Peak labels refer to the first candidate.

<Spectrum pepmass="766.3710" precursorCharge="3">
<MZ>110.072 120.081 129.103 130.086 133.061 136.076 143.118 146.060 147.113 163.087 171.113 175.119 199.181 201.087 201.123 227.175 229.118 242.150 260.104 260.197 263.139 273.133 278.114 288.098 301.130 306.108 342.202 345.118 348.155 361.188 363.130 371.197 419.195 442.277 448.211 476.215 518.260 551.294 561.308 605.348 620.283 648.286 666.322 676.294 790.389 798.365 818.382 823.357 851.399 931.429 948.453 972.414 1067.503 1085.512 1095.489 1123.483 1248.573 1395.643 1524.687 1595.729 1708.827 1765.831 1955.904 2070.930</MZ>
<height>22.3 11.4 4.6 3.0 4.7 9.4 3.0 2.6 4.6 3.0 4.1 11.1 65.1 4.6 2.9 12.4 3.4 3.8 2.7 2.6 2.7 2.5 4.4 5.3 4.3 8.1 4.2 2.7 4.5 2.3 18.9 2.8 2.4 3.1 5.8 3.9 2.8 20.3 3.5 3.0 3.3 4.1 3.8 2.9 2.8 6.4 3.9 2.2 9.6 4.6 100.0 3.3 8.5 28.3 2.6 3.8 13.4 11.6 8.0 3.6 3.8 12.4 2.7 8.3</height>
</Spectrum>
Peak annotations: 175.119: y1; 551.294: y4; 666.322: y5; 851.399: y7; 948.453: y8; 1085.512: y9; 1248.573: y10; 1395.643: y11; 1524.687: y12; 1595.729: y13; 798.365: y13²⁺; 1765.831: y15; 1955.904: y16; 2070.930: y17; 227.175: b2; 342.202: b3; 931.429: y8-NH3; 1067.503: y9-H2O; 199.181: a2; 143.118: GL-CO internal; 171.113: GL internal; 201.087: AE internal; 201.123: ID-CO internal; 229.118: ID internal; 242.150: GLA internal; 273.133: YH-CO internal; 278.114: YN internal; 301.130: YH internal; 306.108: DW[+3.9949] internal; 348.155: AEF internal; 361.188: W[+3.9949]GL internal; 363.130: DW[+3.9949]G internal; 419.195: IDW[+3.9949] internal; 476.215: IDW[+3.9949]G internal; 110.072: immonium H; 120.081: immonium F; 136.076: immonium Y
First choice: LIDW[+3.9949]GLAEFYHPGQDYNVR (0.90)
Modifications: oxidation to kynurenine on W4
Precursor mass error: -0.0 ppm
Backbone bonds with an ion: 13 of 18
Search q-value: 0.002
Measured neutral mass: 2296.091 Da

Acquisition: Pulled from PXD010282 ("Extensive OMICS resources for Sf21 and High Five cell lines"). The study covers Spodoptera frugiperda and Trichoplusia ni. The sample: strain: Sf21; material: cells; extract: tryptic peptides, high pH reversed-phase prefractionated; method: MaxQuant Andromeda peak list, HCD FTMS. Protease used: trypsin. The software merged each recognised isotope cluster into one peak at charge 1.